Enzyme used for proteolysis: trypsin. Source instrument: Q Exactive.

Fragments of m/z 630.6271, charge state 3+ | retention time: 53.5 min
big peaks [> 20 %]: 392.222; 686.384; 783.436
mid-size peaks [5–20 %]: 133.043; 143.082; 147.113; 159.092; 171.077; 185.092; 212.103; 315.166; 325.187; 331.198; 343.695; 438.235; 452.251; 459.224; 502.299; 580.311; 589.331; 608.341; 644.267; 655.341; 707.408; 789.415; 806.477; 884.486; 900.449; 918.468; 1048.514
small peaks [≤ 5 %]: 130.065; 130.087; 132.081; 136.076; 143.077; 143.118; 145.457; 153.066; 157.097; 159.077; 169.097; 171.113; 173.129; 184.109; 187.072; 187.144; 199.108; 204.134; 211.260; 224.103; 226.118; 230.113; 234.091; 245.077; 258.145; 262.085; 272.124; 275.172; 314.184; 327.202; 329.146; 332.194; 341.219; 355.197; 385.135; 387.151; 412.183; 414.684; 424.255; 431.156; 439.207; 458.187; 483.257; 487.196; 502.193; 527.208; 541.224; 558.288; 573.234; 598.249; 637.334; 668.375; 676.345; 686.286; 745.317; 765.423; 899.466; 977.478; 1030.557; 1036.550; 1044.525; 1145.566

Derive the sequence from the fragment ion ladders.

Precursor record: m/z 630.6271 | charge 3+ | neutral mass 1888.859 Da.

We read the y series from the C-terminus, starting from water plus a proton (19.018):
y1 147.113: +128.095 = K
y2 204.134: +57.021 = G
y3 332.194: +128.060 = Q
y5 502.299: +170.105 = tentatively A + V, or G + L/I, order unknown
y6 589.331: +87.032 = S
y7 686.384: +97.053 = P
y8 783.436: +97.052 = P
y9 884.486: +101.050 = T
y10 1044.525: +160.039 = C(+57.02)
y11 1145.566: +101.041 = T
From the last y ion to the whole peptide (MH+): 744.30 = an open gap

For the b series, read from the N-terminus and start from a proton (1.007):
b2 143.082: +142.075 = maybe A + A
b ion 329.146: +186.064 = tentatively W, or A + D, or E + G, order unknown
b ion 458.187: +129.041 = E
b ion 644.267: +186.080 = W
b ion 745.317: +101.050 = T

Sequence with mass gaps: <gap 142.075><gap 186.064>EWTTC[Carbamidomethyl]TPPS<gap 170.105>QGK.

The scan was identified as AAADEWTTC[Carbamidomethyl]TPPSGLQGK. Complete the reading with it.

142.075 = AA (calculated 142.074)
186.064 = AD (calculated 186.064)
170.105 = GL (calculated 170.106)
The whole peptide comes to 1888.863 Da, against 1888.859 measured.

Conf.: 0.99
Ion assignments: 147.113 is y1; 204.134 is y2; 332.194 is y3; 502.299 is y5; 589.331 is y6; 686.384 is y7; 343.695 is y7++; 783.436 is y8; 392.222 is y8++; 884.486 is y9; 1044.525 is y10; 1145.566 is y11; 143.082 is b2; 329.146 is b4; 458.187 is b5; 644.267 is b6; 745.317 is b7; 130.087 is y1-NH3; 314.184 is y3-H2O; 315.166 is y3-NH3; 668.375 is y7-H2O; 765.423 is y8-H2O; 143.118 is internal GL-CO; 157.097 is internal PS-CO; 159.077 is internal AD-CO; 171.113 is internal GL; 185.092 is internal PS; 187.072 is internal AD; 199.108 is internal TP; 234.091 is internal TC[Carbamidomethyl]-CO; 245.077 is internal DE; 258.145 is internal SGL; 262.085 is internal TC[Carbamidomethyl]; 355.197 is internal PSGL; 387.151 is internal AADE; 431.156 is internal DEW; 452.251 is internal PPSGL; 483.257 is internal PSGLQ; 502.193 is internal ADEW; 580.311 is internal PPSGLQ; 133.043 is C(cam) immonium; 159.092 is W immonium